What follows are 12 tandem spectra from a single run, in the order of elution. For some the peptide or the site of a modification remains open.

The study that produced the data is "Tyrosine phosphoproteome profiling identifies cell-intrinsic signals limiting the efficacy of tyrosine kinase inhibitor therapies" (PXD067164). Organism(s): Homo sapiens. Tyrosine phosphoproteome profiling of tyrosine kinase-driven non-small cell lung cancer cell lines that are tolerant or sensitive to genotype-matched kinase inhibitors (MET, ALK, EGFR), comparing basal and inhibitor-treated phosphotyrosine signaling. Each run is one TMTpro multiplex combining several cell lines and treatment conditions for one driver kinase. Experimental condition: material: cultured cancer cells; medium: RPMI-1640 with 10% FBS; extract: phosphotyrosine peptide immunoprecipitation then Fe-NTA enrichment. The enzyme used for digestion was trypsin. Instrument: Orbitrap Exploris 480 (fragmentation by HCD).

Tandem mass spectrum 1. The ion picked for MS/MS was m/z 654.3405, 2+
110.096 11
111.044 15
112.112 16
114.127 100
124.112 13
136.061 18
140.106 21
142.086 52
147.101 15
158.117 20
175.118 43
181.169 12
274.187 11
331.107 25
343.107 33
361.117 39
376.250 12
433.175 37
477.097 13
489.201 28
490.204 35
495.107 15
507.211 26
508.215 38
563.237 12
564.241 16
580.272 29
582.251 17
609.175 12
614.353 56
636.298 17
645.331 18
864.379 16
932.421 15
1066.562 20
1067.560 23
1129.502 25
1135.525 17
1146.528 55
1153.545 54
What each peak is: y1 = 175.118 | y2 = 274.187 | b1 = 376.250 | parent-H2O(2+) = 645.331 | b5 = 864.379 | y8 = 932.421
First choice: (tmtpro)-ASTY(ph)GVAVR
Confidence: 90%
Formula: C48[13C]7H92N13[15N]2O19P
Neutral mass: 1306.666 Da
Stretches of unproven order: S2-G5, V6-A7

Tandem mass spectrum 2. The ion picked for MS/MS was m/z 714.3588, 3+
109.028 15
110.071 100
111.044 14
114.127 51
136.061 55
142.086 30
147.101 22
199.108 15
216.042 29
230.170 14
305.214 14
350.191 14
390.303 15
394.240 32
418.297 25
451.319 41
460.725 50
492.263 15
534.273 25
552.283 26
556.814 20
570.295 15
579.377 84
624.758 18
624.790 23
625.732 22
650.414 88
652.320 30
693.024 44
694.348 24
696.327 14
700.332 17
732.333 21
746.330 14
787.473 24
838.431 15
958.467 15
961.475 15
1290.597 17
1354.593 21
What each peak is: immonium H = 110.071 | immonium Y(ph) = 216.042 | cleaved tag = 305.214 | a1 = 390.303 | y5(2+) = 394.240 | b1 = 418.297 | y1 = 451.319 | y3 = 579.377 | y4 = 650.414 | y9(2+) = 652.320 | parent-CH4SO(3+) = 693.024 | b10(2+) = 746.330 | y5 = 787.473 | b5 = 838.431 | b9-CH4SO = 1290.597 | b9 = 1354.593
First choice: (tmtpro)-LM(ox)TGDTY(ph)TAHAGAK(tmtpro)
Confidence: 90%
Formula: C77[13C]14H148N19[15N]4O31PS
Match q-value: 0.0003
Neutral mass: 2140.055 Da
Stretches of unproven order: M2-D5, T6-A9, G12-A13

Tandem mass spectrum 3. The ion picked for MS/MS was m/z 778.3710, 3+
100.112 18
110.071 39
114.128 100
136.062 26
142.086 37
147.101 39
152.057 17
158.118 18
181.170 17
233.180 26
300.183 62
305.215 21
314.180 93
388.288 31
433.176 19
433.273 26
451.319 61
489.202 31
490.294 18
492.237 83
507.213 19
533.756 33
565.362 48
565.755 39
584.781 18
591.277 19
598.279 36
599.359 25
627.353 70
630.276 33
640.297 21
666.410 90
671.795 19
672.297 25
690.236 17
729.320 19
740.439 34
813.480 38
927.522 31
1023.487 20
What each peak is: immonium H = 110.071 | cleaved tag = 305.215 | b3(2+) = 314.180 | b1 = 433.273 | y1 = 451.319 | b2 = 490.294 | b5(2+) = 492.237 | y2 = 565.362 | b6(2+) = 565.755 | a3 = 599.359 | b3 = 627.353 | b7(2+) = 630.276 | y3 = 666.410 | b4 = 740.439 | y4 = 813.480 | y5 = 927.522
First choice: (tmtpro)-QGHIY(ph)M(ox)EM(ox)NFTNK(tmtpro)
Confidence: 99%
Formula: C86[13C]14H156N21[15N]4O32PS2
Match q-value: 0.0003
Neutral mass: 2332.091 Da
Stretches of unproven order: none

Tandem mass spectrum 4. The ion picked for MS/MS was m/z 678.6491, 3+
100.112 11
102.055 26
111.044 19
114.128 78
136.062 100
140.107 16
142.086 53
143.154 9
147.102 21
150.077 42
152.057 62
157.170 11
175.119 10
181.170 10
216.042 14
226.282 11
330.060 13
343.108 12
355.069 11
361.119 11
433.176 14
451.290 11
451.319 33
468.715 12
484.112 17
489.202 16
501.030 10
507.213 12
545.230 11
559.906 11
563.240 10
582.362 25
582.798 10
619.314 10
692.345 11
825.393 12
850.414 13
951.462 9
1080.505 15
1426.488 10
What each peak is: immonium E = 102.055 | immonium Y(ph) = 216.042 | y1 = 451.319 | y4-H2O(2+) = 468.715 | y2 = 582.362 | b3 = 692.345 | y3 = 825.393 | b5 = 850.414 | b6 = 951.462 | b7 = 1080.505
First choice: (tmtpro)-EEETGTEEY(ph)MK(tmtpro)
Confidence: 99%
Formula: C71[13C]14H135N14[15N]4O34PS
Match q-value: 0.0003
Neutral mass: 2032.925 Da
Stretches of unproven order: E1-E3, T4-G5

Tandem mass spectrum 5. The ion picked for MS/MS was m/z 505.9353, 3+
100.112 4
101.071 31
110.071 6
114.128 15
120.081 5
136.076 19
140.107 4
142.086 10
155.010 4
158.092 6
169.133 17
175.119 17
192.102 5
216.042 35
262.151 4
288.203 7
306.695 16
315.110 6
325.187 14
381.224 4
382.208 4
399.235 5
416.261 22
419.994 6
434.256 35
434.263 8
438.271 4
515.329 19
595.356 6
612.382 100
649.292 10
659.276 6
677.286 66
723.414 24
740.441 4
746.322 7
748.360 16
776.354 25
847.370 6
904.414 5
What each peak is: immonium Q = 101.071 | immonium Y = 136.076 | y1-NH3 = 158.092 | y1 = 175.119 | immonium Y(ph) = 216.042 | y2 = 288.203 | y5(2+) = 306.695 | internal VQP = 325.187 | y3-NH3 = 399.235 | y3 = 416.261 | b1 = 434.256 | internal PVQL = 438.271 | y4 = 515.329 | y5-NH3 = 595.356 | y5 = 612.382 | a2 = 649.292 | b2-H2O = 659.276 | b2 = 677.286 | y6-NH3 = 723.414 | y6 = 740.441 | a3 = 748.360 | b3 = 776.354 | b4 = 904.414
First choice: (tmtpro)-EY(ph)VQPVQLR
Confidence: 99%
Formula: C59[13C]7H108N15[15N]2O21P
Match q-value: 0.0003
Neutral mass: 1514.784 Da
Stretches of unproven order: none

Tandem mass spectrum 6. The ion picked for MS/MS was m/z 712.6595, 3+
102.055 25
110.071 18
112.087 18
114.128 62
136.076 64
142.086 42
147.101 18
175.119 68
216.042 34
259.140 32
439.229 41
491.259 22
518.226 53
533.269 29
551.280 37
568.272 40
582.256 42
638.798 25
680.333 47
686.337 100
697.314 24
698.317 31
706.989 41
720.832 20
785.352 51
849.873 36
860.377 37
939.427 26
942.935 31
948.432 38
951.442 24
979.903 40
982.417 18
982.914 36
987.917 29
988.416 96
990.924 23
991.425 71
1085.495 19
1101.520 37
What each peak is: immonium E = 102.055 | immonium R-NH3 = 112.087 | immonium Y = 136.076 | y1 = 175.119 | immonium Y(ph) = 216.042 | y2-NH3 = 259.140 | y3 = 439.229 | b5(2+) = 518.226 | y4 = 568.272 | b6(2+) = 582.256 | b7(2+) = 638.798 | y5 = 697.314 | parent-NH3(3+) = 706.989 | y6 = 860.377 | y8 = 1101.520
First choice: (tmtpro)-SREY(ph)DQLYEEYTR
Confidence: 98%
Formula: C84[13C]7H136N21[15N]2O34P
Neutral mass: 2134.957 Da
Stretches of unproven order: S1-D5, Y11-T12

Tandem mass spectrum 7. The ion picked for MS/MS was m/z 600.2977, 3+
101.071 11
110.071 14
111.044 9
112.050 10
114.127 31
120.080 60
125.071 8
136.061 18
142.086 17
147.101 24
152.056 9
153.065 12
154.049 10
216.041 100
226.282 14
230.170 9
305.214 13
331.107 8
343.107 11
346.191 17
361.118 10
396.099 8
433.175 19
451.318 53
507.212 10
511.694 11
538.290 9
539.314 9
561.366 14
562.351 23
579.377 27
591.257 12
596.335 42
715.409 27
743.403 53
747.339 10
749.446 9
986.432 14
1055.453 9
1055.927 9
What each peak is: immonium Q = 101.071 | immonium F = 120.080 | immonium Y(ph) = 216.041 | cleaved tag = 305.214 | y1 = 451.318 | b2 = 539.314 | y2-H2O = 561.366 | y2-NH3 = 562.351 | y2 = 579.377 | b3 = 596.335 | a4 = 715.409 | b4 = 743.403 | y4-CH4SO = 749.446 | b5 = 986.432 | b6-H2O = 1055.453
First choice: (tmtpro)-FSGFY(ph)SM(ox)QK(tmtpro)
Confidence: 99%
Formula: C67[13C]14H122N13[15N]4O24PS
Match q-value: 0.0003
Neutral mass: 1797.871 Da
Stretches of unproven order: F1-S2, S6-M7

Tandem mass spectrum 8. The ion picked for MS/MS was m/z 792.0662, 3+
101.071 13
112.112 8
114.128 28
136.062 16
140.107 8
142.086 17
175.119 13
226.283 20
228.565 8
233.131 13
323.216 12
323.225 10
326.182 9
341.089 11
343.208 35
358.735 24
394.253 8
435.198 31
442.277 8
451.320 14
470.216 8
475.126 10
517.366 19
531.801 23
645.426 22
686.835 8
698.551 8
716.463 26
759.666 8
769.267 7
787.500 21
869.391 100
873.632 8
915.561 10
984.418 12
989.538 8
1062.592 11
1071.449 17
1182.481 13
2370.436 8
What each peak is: immonium Q = 101.071 | y1 = 175.119 | y3-NH3 = 326.182 | internal PY(ph) = 341.089 | y3 = 343.208 | y7(2+) = 435.198 | y4 = 442.277 | b2 = 517.366 | b3 = 645.426 | b4 = 716.463 | b5 = 787.500 | y7 = 869.391 | b6 = 915.561 | y8 = 984.418 | b7 = 1062.592 | y9 = 1071.449 | y10-NH3 = 1182.481
First choice: (tmtpro)-LVQAAQM(ox)LQSDPY(ph)SVPAR
Confidence: 99%
Formula: C94[13C]7H166N25[15N]2O34PS
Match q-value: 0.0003
Neutral mass: 2373.177 Da
Stretches of unproven order: L1-V2, L8-Q9, P12-S14, P16-A17

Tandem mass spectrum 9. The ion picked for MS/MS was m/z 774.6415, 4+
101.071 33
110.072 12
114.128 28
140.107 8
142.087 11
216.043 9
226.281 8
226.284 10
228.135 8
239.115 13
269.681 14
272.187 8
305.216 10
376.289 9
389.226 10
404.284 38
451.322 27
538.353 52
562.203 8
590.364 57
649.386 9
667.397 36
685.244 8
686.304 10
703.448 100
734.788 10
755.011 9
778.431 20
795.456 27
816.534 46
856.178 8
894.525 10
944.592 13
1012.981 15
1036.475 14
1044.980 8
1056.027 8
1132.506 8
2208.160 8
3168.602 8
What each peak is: immonium Q = 101.071 | immonium H = 110.072 | immonium Y(ph) = 216.043 | internal VQ = 228.135 | internal TH = 239.115 | y2(2+) = 269.681 | cleaved tag = 305.216 | a1 = 376.289 | y4-H2O(2+) = 389.226 | b1 = 404.284 | y1 = 451.322 | y2 = 538.353 | b2 = 590.364 | y3-H2O = 649.386 | y3 = 667.397 | b3 = 703.448 | y4-NH3 = 778.431 | y4 = 795.456 | b4 = 816.534 | y5 = 894.525 | b5 = 944.592 | b14(2+) = 1044.980
First choice: (tmtpro)-VWLLQQY(ph)SGM(ox)THEDIVQESK(tmtpro)
Confidence: 70%
Alternatives: (tmtpro)-VWLLQQYS(ph)GM(ox)THEDIVQESK(tmtpro) (confidence 15%); (tmtpro)-VWLLQQYSGM(ox)T(ph)HEDIVQESK(tmtpro) (confidence 10%)
Neutral mass: 3094.537 Da

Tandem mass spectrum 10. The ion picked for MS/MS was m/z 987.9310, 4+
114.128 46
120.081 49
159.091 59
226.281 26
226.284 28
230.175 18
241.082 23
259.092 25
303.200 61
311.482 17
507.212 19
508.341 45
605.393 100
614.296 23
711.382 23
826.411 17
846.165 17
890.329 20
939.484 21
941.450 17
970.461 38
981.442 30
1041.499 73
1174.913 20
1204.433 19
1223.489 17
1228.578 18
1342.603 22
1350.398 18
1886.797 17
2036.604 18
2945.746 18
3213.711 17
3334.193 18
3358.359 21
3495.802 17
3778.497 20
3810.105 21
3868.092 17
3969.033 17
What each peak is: immonium F = 120.081 | immonium W = 159.091 | internal EE-H2O = 241.082 | internal EE = 259.092 | y3(2+) = 303.200 | y2 = 508.341 | y3 = 605.393 | b4 = 711.382 | b5 = 826.411 | b7 = 970.461 | y13(2+) = 981.442 | b8 = 1041.499 | b10 = 1342.603
First choice: (tmtpro)-MAGFDGSAWDEEEEEPPDHQYY(ph)NDFPGK(tmtpro)
Confidence: 50%
Alternatives: (tmtpro)-MAGFDGSAWDEEEEEPPDHQY(ph)YNDFPGK(tmtpro) (confidence 40%)
Neutral mass: 3947.695 Da

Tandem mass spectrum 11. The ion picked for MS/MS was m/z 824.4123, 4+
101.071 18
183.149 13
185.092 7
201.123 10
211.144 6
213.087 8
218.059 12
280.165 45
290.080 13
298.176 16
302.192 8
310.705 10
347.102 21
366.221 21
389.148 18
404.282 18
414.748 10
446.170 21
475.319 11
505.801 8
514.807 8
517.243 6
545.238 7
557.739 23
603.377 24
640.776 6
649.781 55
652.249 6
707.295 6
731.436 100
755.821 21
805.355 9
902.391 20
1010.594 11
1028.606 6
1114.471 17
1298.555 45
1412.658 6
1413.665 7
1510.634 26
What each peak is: immonium Q = 101.071 | internal PL-CO = 183.149 | internal PS = 185.092 | internal LS = 201.123 | internal PL = 211.144 | internal PD = 213.087 | internal GC(cam) = 218.059 | internal PLS-H2O = 280.165 | internal C(cam)E = 290.080 | internal PLS = 298.176 | internal GC(cam)E = 347.102 | internal C(cam)EV = 389.148 | b1 = 404.282 | internal VGC(cam)E = 446.170 | b2 = 475.319 | y8(2+) = 557.739 | b3 = 603.377 | y10-H2O(2+) = 640.776 | y10(2+) = 649.781 | y4 = 652.249 | y11(2+) = 707.295 | b4 = 731.436 | y12(2+) = 755.821 | y13(2+) = 805.355 | y6 = 902.391 | b7-H2O = 1010.594 | b7 = 1028.606 | y8 = 1114.471 | y10 = 1298.555 | y12 = 1510.634
First choice: (tmtpro)-VAQQPLSLVGC(cam)EVVPDPSPDHLY(ph)SFR
Confidence: 90%
Formula: C138[13C]7H226N35[15N]2O46PS
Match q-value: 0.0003
Neutral mass: 3293.620 Da
Stretches of unproven order: P5-S7, L8-V13, P17-S18, P19-D20, H21-L22, Y23-R26

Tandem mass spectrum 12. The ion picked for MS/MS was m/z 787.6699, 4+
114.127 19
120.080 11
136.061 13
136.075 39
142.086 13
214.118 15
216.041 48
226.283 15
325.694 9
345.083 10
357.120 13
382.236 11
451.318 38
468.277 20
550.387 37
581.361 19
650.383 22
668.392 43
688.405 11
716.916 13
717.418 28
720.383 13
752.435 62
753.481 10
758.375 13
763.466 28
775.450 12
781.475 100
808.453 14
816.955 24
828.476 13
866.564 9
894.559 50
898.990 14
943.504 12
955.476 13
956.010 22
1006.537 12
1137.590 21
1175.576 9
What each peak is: immonium Y = 136.075 | immonium Y(ph) = 216.041 | internal Y(ph)T = 345.083 | internal IY(ph) = 357.120 | y1 = 451.318 | b1 = 468.277 | y2 = 550.387 | b2 = 581.361 | b3-H2O = 650.383 | b3 = 668.392 | y6(2+) = 688.405 | y7(2+) = 716.916 | internal GK(tmtpro)DD = 720.383 | y8(2+) = 752.435 | a4 = 753.481 | b4-H2O = 763.466 | b4 = 781.475 | y9(2+) = 816.955 | y4 = 828.476 | a5 = 866.564 | b5 = 894.559 | y5 = 943.504 | b6 = 1137.590 | y14-NH3(2+) = 1175.576
First choice: (tmtpro)-YISLIY(ph)TNYEAGK(tmtpro)DDYVK(tmtpro)
Confidence: 90%
Alternatives: (tmtpro)-YISLIYTNY(ph)EAGK(tmtpro)DDYVK(tmtpro) (confidence 5%)
Formula: C124[13C]21H223N24[15N]6O44P
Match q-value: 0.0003
Neutral mass: 3146.650 Da
Stretches of unproven order: T7-Y9, D15-Y16